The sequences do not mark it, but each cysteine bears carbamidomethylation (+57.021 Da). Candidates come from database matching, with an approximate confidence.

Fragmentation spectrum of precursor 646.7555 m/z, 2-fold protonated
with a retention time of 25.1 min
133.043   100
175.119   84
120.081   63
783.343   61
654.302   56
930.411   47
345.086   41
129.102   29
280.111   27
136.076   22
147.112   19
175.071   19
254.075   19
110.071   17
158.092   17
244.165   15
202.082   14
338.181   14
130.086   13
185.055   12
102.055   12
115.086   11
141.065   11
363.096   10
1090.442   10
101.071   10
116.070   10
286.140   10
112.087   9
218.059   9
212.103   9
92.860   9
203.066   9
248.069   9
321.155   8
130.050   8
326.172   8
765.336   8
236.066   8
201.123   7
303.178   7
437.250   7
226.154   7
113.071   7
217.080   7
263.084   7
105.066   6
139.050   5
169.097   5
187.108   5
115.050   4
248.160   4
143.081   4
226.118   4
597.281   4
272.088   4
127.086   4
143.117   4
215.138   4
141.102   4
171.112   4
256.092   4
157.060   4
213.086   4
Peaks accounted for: 102.055 = imm E, 112.087 = imm R-NH3, 120.081 = imm F, 133.043 = imm C(cam), 136.076 = imm Y, 158.092 = y1-NH3, 175.071 = a2, 175.119 = y1, 185.055 = b2-H2O, 203.066 = b2, 218.059 = int. GC, 248.069 = int. SC, 321.155 = y2-NH3, 338.181 = y2, 345.086 = b3-H2O, 363.096 = b3, 437.250 = y3, 597.281 = y4, 654.302 = y5, 765.336 = y6-H2O, 783.343 = y6, 930.411 = y7, 1090.442 = y8
Top candidate: DSCFEGCVYR, probability 99%
Modifications: only the fixed ones; Precursor mass error: +0.2 ppm; Explained intensity: 63%; Measured neutral mass: 1291.496 Da; Residues whose order the peaks leave open: D1-S2

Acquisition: The proteins had been digested by trypsin. Instrument: Q Exactive Plus (fragmentation by HCD).